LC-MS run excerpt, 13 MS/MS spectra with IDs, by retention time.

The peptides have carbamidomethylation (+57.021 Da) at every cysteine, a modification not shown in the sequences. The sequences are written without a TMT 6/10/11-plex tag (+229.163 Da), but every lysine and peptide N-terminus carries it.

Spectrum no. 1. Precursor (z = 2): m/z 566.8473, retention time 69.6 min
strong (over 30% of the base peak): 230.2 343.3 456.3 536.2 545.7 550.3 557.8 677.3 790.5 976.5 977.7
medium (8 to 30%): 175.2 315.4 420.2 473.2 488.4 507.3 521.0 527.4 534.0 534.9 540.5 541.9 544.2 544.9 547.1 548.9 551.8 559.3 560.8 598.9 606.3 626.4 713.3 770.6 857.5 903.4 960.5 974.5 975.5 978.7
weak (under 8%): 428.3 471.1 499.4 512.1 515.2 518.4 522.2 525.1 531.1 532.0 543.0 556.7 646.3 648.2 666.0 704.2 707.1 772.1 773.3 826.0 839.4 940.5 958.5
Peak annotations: 790.5 y8 | 557.8 p-H2O(2+) | 677.3 y7 | 343.3 b1 | 456.3 b2 | 315.4 a1 | 527.4 b3 | 626.4 b4 | 770.6 b6 | 507.3 y5 | 857.5 b7 | 606.3 y6 | 420.2 y4 | 175.2 y1 | 499.4 a3 | 428.3 a2 | 940.5 b8-H2O | 958.5 b8 | 773.3 y8-NH3 | 839.4 b7-H2O
Assignment: IIAVSGSTR (prob. 99%)
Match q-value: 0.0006
Protein match: NADPH-dependent oxidoreductase (PAPYR_896, A0ABQ8UXJ1)
Taxon: Paratrimastix pyriformis
Order not shown by the fragments: none

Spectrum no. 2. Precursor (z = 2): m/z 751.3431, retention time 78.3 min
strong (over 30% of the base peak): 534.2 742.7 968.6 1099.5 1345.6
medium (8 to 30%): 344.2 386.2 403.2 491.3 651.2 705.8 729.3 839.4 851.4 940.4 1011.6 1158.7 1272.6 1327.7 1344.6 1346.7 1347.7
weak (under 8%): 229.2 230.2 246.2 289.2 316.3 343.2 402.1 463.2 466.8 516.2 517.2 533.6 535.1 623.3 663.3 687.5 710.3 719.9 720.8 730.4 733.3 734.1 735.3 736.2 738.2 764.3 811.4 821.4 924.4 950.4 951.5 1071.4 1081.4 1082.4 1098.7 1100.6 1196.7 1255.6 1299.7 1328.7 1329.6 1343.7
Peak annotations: 968.6 b6 | 534.2 y4 | 742.7 p-H2O(2+) | 1099.5 b7 | 1158.7 y9 | 1011.6 y8 | 386.2 y3-NH3 | 344.2 b1 | 1327.7 b9 | 851.4 y7 | 940.4 a6 | 651.2 b3 | 839.4 b5 | 491.3 b2 | 403.2 y3 | 950.4 b6-H2O | 463.2 a2 | 517.2 y4-NH3 | 738.2 b4 | 1100.6 b7 13C | 535.1 y4 13C | 663.3 y5 | 623.3 a3 | 316.3 a1 | 821.4 b5-H2O | 764.3 y6 | 1081.4 b7-H2O | 811.4 a5 | 1196.7 b8 | 710.3 a4 | 289.2 y2-NH3 | 1328.7 b9 13C | 516.2 y4-H2O
Assignment: NFCSTEMPMR (prob. 99%)
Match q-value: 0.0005
Protein match: Glycolipid transfer protein (PAPYR_5931, A0ABQ8UIY4)
Taxon: Paratrimastix pyriformis
Order not shown by the fragments: none

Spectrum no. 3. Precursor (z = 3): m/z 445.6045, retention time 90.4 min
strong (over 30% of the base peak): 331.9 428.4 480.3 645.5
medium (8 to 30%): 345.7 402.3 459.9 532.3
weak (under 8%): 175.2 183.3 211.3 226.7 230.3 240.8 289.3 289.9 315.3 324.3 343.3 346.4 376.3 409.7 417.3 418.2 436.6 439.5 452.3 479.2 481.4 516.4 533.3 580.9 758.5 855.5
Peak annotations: 428.4 y7(2+) | 480.3 b2 | 331.9 y8(3+) | 645.5 y5 | 345.7 b4(2+) | 532.3 y4 | 459.9 b6(2+) | 402.3 b5(2+) | 417.3 y3 | 289.3 b3(2+) | 481.4 b2 13C | 343.3 b1 | 758.5 y6 | 580.9 b8(2+) | 452.3 a2 | 175.2 y1 | 240.8 b2(2+) | 516.4 b7(2+) | 533.3 y4 13C | 855.5 y7 | 418.2 y3 13C | 315.3 a1
Assignment: IHPLLDLER (prob. 99%)
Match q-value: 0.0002
Protein match: non-specific serine/threonine protein kinase (PAPYR_1119, A0ABQ8UTM3)
Taxon: Paratrimastix pyriformis
Order not shown by the fragments: none

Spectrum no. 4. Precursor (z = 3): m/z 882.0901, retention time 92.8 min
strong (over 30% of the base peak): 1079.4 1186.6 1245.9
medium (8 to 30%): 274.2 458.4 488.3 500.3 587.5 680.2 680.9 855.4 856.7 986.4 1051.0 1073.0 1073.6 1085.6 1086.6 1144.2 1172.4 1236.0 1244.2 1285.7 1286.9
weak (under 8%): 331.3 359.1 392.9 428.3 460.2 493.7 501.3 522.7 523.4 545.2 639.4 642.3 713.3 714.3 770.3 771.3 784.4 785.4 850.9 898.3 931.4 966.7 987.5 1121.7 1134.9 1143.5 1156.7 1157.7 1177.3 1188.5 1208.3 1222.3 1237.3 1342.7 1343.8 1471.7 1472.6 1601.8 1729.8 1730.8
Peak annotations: 1079.4 y21(2+) | 1236.0 b22(2+) | 855.4 b7 | 274.2 y2 | 680.2 y12(2+) | 1051.0 y20(2+) | 500.3 y4 | 458.4 y8(2+) | 986.4 b8 | 1285.7 b11 | 488.3 b2 | 1085.6 b9 | 1073.0 b19(2+) | 1286.9 b11 13C | 587.5 y10(2+) | 1471.7 b13 | 522.7 y9(2+) | 784.4 b6 | 545.2 b3 | 987.5 b8 13C | 1156.7 b10 | 713.3 b5 | 1157.7 b10 13C | 1730.8 b15 13C | 785.4 b6 13C | 359.1 b1 | 1729.8 b15 | 1121.7 b20(2+) | 771.3 y14-H2O(2+) | 931.4 y17(2+) | 1143.5 y22(2+) | 1472.6 b13 13C | 501.3 y4 13C | 1343.8 b12 13C | 1342.7 b12 | 966.7 y18(2+) | 642.3 b4 | 639.4 y5-NH3 | 770.3 y6-NH3 | 331.3 a1 | 714.3 b5 13C
Assignment: EEGPAAAMVAEGEEEGAMRPEVR (prob. 99%)
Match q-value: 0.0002
Protein match: Nucleolar GTP-binding protein 1 (PAPYR_7675, A0ABQ8UF03)
Taxon: Paratrimastix pyriformis
Order not shown by the fragments: G16-R19

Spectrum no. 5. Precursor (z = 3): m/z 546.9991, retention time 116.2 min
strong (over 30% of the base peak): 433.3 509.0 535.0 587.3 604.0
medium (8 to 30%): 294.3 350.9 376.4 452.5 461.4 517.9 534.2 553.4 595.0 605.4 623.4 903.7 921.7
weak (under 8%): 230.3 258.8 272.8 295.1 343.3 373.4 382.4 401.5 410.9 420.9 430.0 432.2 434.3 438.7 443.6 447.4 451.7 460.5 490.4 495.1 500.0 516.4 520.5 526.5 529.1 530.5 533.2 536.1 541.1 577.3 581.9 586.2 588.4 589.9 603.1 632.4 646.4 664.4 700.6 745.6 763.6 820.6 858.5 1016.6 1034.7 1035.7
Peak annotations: 604.0 b10(2+) | 509.0 b8-H2O(2+) | 433.3 y2 | 553.4 b9(2+) | 534.2 y3 | 605.4 y4 | 517.9 b8(2+) | 623.4 b11-H2O(2+) | 921.7 b7 | 452.5 b7-H2O(2+) | 461.4 b7(2+) | 376.4 y1 | 903.7 b7-H2O | 595.0 b10-H2O(2+) | 434.3 y2 13C | 763.6 b5 | 700.6 y5-H2O | 820.6 b6 | 632.4 b11(2+) | 1034.7 b8 | 664.4 b4 | 745.6 b5-H2O | 490.4 b2 | 1035.7 b8 13C
Assignment: IFSSVGTLATGK (prob. 99%)
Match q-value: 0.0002
Protein match: Uncharacterized protein (PAPYR_5406, A0ABQ8UI14)
Taxon: Paratrimastix pyriformis
Order not shown by the fragments: I1-F2

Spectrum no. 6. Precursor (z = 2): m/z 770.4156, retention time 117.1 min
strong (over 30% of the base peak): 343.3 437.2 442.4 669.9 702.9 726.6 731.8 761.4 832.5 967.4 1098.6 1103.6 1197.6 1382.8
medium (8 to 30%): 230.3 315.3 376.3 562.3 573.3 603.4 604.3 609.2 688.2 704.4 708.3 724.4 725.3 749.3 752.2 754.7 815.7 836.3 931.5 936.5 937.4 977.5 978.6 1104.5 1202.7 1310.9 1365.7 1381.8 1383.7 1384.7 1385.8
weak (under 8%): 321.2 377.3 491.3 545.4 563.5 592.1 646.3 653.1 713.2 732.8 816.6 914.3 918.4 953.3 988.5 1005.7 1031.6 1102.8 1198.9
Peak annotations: 1103.6 b8 | 437.2 y3 | 1197.6 y10 | 1098.6 y9 | 761.4 p-H2O(2+) | 832.5 b5 | 442.4 b2 | 343.3 b1 | 967.4 y8 | 573.3 b3 | 931.5 b6 | 1202.7 b9 | 704.4 b4 | 708.3 y6 | 1365.7 b10 | 1104.5 b8 13C | 609.2 y5 | 315.3 a1 | 836.3 y7 | 545.4 a3 | 988.5 b7 | 321.2 y2-NH3
Assignment: LVMMQVGDVYR (prob. 99%)
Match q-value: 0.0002
Protein match: SAP domain-containing protein (PAPYR_7954, A0ABQ8UHC8)
Taxon: Paratrimastix pyriformis
Order not shown by the fragments: none

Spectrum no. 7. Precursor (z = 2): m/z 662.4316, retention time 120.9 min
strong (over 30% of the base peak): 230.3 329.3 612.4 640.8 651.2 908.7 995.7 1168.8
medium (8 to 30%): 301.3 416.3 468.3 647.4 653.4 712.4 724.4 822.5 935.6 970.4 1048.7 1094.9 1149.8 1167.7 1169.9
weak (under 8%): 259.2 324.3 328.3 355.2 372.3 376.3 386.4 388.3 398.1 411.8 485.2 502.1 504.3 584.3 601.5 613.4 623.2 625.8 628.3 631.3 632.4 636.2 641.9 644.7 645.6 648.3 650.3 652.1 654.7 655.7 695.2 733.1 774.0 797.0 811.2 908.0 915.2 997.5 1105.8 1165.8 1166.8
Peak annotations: 995.7 y9 | 908.7 y8 | 612.4 b4 | 329.3 b1 | 416.3 b2 | 653.4 p-H2O(2+) | 935.6 b7 | 822.5 b6 | 301.3 a1 | 712.4 y6 | 1048.7 b8 | 1149.8 b9 | 372.3 y3-NH3 | 584.3 a4 | 388.3 a2 | 259.2 y2-NH3 | 613.4 b4 13C
Assignment: VSPVPLLLTR (prob. 99%)
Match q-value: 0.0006
Protein match: Ribonucleases P/MRP protein subunit RPP40 (PAPYR_2022, A0ABQ8URI4)
Taxon: Paratrimastix pyriformis
Order not shown by the fragments: P3-V4, P5-L6

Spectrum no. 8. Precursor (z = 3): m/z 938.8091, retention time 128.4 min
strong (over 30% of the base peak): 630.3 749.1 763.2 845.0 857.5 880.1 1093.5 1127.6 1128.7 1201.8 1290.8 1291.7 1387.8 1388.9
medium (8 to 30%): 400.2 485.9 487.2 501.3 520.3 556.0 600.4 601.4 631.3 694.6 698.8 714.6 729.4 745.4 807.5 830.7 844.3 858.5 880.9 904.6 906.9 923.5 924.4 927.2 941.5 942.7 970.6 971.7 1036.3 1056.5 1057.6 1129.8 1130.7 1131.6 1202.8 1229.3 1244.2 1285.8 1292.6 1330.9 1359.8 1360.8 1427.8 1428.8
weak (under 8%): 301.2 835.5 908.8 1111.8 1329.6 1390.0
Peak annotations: 763.2 b11(2+) | 630.3 y6 | 1290.8 y12 | 1127.6 y11 | 1093.5 b17(2+) | 880.1 b13(2+) | 1201.8 b9 | 1387.8 b10 | 1291.7 y12 13C | 857.5 b6 | 1388.9 b10 13C | 1056.5 y10 | 1202.8 b9 13C | 844.3 y8 or b12(2+) | 714.6 y13(2+) | 1427.8 y13 | 729.4 b5 | 631.3 y6 13C | 1130.7 b8 | 1428.8 y13 13C | 970.6 b7 | 1057.6 y10 13C | 694.6 b10(2+) | 600.4 b4 | 1131.6 b8 13C | 807.5 y14(2+) | 941.5 y9 | 858.5 b6 13C | 501.3 b3 | 971.7 b7 13C | 745.4 y7 | 400.2 b2 | 301.2 a1 | 835.5 b12-H2O(2+)
Assignment: VATVEQLCAWHYADPVDAAELAR (prob. 99%)
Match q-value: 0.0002
Protein match: Extracellular ribonuclease/nuclease fusion protein (PAPYR_3861, A0ABQ8UPC7)
Taxon: Paratrimastix pyriformis
Order not shown by the fragments: V1-A2, P15-V16, A18-R23

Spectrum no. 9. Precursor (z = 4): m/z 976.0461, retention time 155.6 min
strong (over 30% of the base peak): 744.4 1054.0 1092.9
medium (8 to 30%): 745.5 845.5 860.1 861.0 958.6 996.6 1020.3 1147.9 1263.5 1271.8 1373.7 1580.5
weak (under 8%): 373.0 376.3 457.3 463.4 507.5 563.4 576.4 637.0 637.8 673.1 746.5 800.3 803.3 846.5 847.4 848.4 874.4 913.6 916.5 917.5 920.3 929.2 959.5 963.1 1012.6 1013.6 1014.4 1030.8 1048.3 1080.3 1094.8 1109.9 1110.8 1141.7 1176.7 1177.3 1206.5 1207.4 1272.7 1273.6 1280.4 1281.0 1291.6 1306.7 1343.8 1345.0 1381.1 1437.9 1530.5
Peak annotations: 744.4 y5 | 745.5 y5 13C | 860.1 y14(2+) | 845.5 y6 | 916.5 y7 | 376.3 y1 | 463.4 y2 | 576.4 y3 | 1343.8 b11 | 917.5 y7 13C | 800.3 b6
Assignment: AGQDQALVIFAPSSEVALRPMLGYQLATPALSK (prob. 90%)
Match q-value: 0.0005
Protein match: Narbonolide/10-deoxymethynolide synthase PikA1 (PAPYR_8948, A0ABQ8U9J5)
Taxon: Paratrimastix pyriformis
Order not shown by the fragments: A1-A6, L7-A11, P12-R19, P20-L26, P29-A30

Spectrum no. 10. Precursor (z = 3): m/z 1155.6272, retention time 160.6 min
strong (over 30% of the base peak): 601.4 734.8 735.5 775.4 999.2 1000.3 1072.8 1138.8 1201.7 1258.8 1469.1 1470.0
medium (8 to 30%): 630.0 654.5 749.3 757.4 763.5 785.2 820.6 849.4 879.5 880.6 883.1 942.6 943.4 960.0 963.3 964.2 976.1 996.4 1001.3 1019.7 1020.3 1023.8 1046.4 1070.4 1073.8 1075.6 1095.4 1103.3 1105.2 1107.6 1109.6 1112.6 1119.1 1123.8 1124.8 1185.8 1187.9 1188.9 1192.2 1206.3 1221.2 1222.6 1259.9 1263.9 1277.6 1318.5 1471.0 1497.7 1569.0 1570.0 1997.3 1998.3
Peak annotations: 1470.0 a13 | 1469.1 y14 | 775.4 b5 | 999.2 b18(2+) | 1072.8 b8 | 1258.8 y12 | 601.4 y11(2+) | 1201.7 y11 | 1997.3 b18 | 630.0 y12(2+) | 785.2 b14(2+) | 1998.3 b18 13C | 1187.9 b9 | 1259.9 y12 13C | 942.6 b17(2+) | 1123.8 b21-H2O(2+) | 1073.8 b8 13C | 879.5 y8 | 654.5 y6 | 1188.9 b9 13C | 1095.4 b20-H2O(2+) | 1569.0 b14 | 1020.3 y20(2+)
Assignment: M[Oxidation]VDALPSLDPAAAAEEGIPIGPPQPQPVLGLR (prob. 90%)
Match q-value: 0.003
Order not shown by the fragments: M1-L5, P6-L8, P10-A12, E15-G17, P19-I20, P22-Q24, P25-Q26, P27-R32

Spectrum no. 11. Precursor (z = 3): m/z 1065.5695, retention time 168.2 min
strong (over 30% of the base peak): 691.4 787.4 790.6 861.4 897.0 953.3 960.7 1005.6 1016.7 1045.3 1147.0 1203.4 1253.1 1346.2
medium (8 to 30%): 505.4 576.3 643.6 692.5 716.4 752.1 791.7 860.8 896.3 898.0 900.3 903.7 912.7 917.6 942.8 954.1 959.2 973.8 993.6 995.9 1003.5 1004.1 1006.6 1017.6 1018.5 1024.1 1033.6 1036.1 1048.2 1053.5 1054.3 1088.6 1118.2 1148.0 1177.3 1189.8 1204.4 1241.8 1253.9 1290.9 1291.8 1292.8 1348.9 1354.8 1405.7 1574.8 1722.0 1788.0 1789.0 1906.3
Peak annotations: 1203.4 b21(2+) | 1147.0 b20(2+) | 953.3 b16(2+) | 1045.3 b18-H2O(2+) | 1005.6 b7 | 960.7 y7 | 787.4 b13(2+) | 691.4 y4 | 790.6 y5 | 1253.1 b22(2+) | 1054.3 b18(2+) | 576.3 y3 | 505.4 y2 | 1189.8 y9 | 1003.5 b17(2+) | 903.7 y6 | 973.8 y17-H2O(2+) | 752.1 b12(2+) | 1290.9 y10 | 692.5 y4 13C | 1088.6 y8 | 1118.2 b19(2+) | 1006.6 b7 13C | 791.7 y5 13C
Assignment: IYDSPSLPEAEAAFAITTQGIVDAKE (prob. 90%)
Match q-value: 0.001
Protein match: DNA repair protein RAD51 homolog (PAPYR_4332, A0ABQ8UNL1)
Taxon: Paratrimastix pyriformis
Order not shown by the fragments: I1-L7, P8-A12, F14-I16, K25-E26

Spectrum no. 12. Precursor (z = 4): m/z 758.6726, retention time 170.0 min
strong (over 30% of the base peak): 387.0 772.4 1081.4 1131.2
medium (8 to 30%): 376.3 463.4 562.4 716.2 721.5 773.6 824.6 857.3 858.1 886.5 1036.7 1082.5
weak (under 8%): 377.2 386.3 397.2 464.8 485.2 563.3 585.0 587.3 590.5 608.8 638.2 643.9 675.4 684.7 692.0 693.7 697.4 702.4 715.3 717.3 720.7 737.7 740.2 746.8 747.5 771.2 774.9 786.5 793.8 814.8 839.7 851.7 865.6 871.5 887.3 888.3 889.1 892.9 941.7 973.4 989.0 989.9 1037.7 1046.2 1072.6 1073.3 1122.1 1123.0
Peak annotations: 387.0 y5(2+) | 772.4 y5 | 1081.4 b17(2+) | 562.4 y3 | 463.4 y2 | 376.3 y1 | 773.6 y5 13C | 716.2 b4 | 1036.7 b16-H2O(2+) | 675.4 y4 | 717.3 b4 13C | 563.3 y3 13C | 377.2 y1 13C | 865.6 y14(2+) | 587.3 b3 | 871.5 y6
Assignment: LLMEPCLESTCLVNSLAVPIVSK (prob. 99%)
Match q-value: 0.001
Protein match: Uncharacterized protein (PAPYR_1759, A0ABQ8UTB8)
Taxon: Paratrimastix pyriformis
Order not shown by the fragments: L1-M3, P5-S9, T10-A17

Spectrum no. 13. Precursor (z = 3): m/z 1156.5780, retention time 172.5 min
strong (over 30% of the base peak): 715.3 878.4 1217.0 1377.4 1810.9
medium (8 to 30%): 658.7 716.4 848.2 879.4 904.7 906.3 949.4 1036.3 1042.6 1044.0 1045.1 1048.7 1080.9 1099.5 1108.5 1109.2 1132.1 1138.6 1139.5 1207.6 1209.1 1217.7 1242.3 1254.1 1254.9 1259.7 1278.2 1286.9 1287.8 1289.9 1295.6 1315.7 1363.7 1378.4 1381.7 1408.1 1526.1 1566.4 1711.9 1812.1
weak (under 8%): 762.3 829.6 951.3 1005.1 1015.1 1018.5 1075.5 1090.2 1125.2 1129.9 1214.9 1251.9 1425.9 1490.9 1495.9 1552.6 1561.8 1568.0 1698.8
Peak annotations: 715.3 y7 | 1217.0 b21(2+) | 878.4 y8 | 1377.4 b24(2+) | 1810.9 b16 | 1286.9 b23-H2O(2+) | 716.4 y7 13C | 879.4 y8 13C | 1812.1 b16 13C | 1036.3 y10 | 1381.7 y13 | 1363.7 y13-H2O | 1315.7 b12 | 949.4 y9 | 1295.6 b23(2+) | 1108.5 b19(2+) | 1044.0 b18(2+) | 906.3 b16(2+) | 1099.5 b19-H2O(2+) | 1711.9 b15 | 1207.6 b21-H2O(2+) | 1425.9 b25(2+) | 1018.5 y10-H2O | 829.6 y15(2+)
Assignment: LLTGDDGGGDQGPLWVYLEDTSAYPTTIAGR (prob. 90%)
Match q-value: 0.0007
Protein match: Serine/threonine-protein kinase EDR1 (PAPYR_1625, A0ABQ8UV07)
Taxon: Paratrimastix pyriformis
Order not shown by the fragments: L1-G12, P13-W15, Y17-L18, D20-T21, T26-R31

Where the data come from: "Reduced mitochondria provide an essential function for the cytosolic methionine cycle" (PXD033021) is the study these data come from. The sample was prepared from Paratrimastix pyriformis. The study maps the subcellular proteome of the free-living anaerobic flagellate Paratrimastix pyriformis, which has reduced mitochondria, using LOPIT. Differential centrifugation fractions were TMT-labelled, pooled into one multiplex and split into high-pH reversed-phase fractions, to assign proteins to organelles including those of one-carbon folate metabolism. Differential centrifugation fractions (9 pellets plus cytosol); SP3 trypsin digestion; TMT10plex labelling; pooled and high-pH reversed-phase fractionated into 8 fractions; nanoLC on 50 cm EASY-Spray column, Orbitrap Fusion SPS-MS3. Sample conditions: material: cells; tmt channels: differential centrifugation subcellular fractions (LOPIT). The proteins had been digested by trypsin. These are CID spectra acquired on Orbitrap Fusion. Fragment masses are of low resolution, good to about 0.5 m/z.